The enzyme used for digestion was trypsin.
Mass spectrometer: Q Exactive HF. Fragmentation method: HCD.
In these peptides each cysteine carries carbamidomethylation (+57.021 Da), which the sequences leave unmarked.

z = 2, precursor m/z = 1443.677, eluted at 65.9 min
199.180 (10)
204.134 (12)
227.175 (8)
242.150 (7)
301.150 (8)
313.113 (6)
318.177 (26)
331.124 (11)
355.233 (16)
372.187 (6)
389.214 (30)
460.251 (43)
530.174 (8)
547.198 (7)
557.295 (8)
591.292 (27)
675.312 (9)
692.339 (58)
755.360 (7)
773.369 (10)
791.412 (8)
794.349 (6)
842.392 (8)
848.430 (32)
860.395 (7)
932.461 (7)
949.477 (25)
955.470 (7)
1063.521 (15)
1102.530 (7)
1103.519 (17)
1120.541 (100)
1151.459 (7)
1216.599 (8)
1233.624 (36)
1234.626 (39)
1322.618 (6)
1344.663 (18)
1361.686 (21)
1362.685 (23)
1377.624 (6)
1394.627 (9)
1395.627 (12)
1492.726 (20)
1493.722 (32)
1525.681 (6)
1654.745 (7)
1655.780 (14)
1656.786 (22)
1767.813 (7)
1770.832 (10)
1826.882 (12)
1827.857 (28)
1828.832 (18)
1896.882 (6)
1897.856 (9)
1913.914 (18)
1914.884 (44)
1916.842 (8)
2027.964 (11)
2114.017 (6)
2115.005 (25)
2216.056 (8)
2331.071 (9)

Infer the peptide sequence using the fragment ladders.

Charge 2+ and m/z 1443.677 put the neutral mass of the precursor at 2885.339 Da.

y series, read from the C-terminus, beginning at water plus a proton (19.018):
y2 204.134: +185.116 = tentatively G + K, order unknown
y3 318.177: +114.043 = N
y4 389.214: +71.037 = A
y5 460.251: +71.037 = A
y6 591.292: +131.041 = M
y7 692.339: +101.047 = T
y8 791.412: +99.073 = V
y9 848.430: +57.018 = G
y10 949.477: +101.047 = T
y11 1063.521: +114.044 = N
y12 1120.541: +57.020 = G
y13 1233.624: +113.083 = L/I
y14 1361.686: +128.062 = Q
y15 1492.726: +131.040 = M
y16 1655.780: +163.054 = Y
Spacing between the final y ion and MH+: 1230.57 = an unread stretch

Series: b; read from: N-terminus; start: a proton (1.007):
b2 227.175: +226.168 = a mass that would fit L/I + L/I
b3 355.233: +128.058 = Q
b5 557.295: +202.062 = tentatively A + M, or D + S, order unknown
b7 773.369: +216.074 = tentatively D + T, or E + S, order unknown
b8 860.395: +87.026 = S
b? 1525.681: +665.286 = an unread stretch

Joining the ladders at b 860.395 and y 1655.780: 371.18 = an unread stretch

The steps fix [226.168]Q[202.062][216.074]S[371.18]YMQLGNTGVTMAAN[185.116], where a mass stands for residues that they leave open. L is written for L/I.

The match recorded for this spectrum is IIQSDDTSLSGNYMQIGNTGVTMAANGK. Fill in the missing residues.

226.168: II, 226.168 by calculation
202.062: SD, 202.059 by calculation
216.074: DT, 216.075 by calculation
371.18: LSGN, 371.180 by calculation
185.116: GK, 185.116 by calculation
Whole peptide: calculated 2885.354 Da, measured 2885.339.

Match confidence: high, 99%
Peak identities: 204.134 y2+ | 318.177 y3+ | 389.214 y4+ | 460.251 y5+ | 591.292 y6+ | 692.339 y7+ | 791.412 y8+ | 848.430 y9+ | 949.477 y10+ | 1063.521 y11+ | 1120.541 y12+ | 1233.624 y13+ | 1361.686 y14+ | 1492.726 y15+ | 1655.780 y16+ | 2114.017 y21+ | 227.175 b2+ | 355.233 b3+ | 557.295 b5+ | 773.369 b7+ | 860.395 b8+ | 1525.681 b14+ | 301.150 y3-NH3+ | 372.187 y4-NH3+ | 675.312 y7-NH3+ | 1102.530 y12-H2O+ | 1103.519 y12-NH3+ | 1216.599 y13-NH3+ | 1344.663 y14-NH3+ | 755.360 b7-H2O+ | 842.392 b8-H2O+ | 955.470 b9-H2O+ | 1377.624 b13-NH3+ | 199.180 a2+ | 242.150 int IQ | 313.113 int QSD-H2O | 331.124 int QSD | 1234.626 y13+ isotope | 1362.685 y14+ isotope | 1493.722 y15+ isotope | 1656.786 y16+ isotope